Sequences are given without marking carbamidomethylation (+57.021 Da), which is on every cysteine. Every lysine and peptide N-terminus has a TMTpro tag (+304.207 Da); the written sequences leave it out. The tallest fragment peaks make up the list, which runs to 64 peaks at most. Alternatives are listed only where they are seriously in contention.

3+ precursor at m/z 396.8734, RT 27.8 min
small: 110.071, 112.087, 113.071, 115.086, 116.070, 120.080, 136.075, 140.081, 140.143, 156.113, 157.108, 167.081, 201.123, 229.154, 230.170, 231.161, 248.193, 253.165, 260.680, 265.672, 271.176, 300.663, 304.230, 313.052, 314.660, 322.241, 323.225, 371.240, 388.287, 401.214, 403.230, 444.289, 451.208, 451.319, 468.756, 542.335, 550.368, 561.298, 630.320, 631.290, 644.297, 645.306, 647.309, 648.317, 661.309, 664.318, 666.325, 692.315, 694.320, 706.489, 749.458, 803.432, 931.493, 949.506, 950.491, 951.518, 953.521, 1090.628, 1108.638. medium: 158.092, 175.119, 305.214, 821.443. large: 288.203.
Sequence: RS(+79.97)GTDLR (99%)
Mods: phosphorylation on S2; Formula: C39[13C]7H83N14[15N]2O18P; Precursor error: -0.1 ppm; Backbone bonds with an ion: 5 of 6; Protein's organism: Mus musculus
Peak labels: 112.087 imm R-NH3; 157.108 y1-H2O+; 158.092 y1-NH3+; 175.119 y1+; 231.161 b1++; 265.672 b2-H3PO4++; 271.176 y2-NH3+; 288.203 y2+; 305.214 intact tag; 314.660 b2++; 403.230 y3+; 451.208 b5++; 561.298 y5+; 630.320 y6-H3PO4+; 803.432 b5-H3PO4+

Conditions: The biological source of the sample is Mus musculus. Recorded for this sample: material: chondrocytes; extract: phosphopeptide enriched (Fe-NTA); fraction: 09. The protease used was trypsin. The instrument was Orbitrap Fusion Lumos.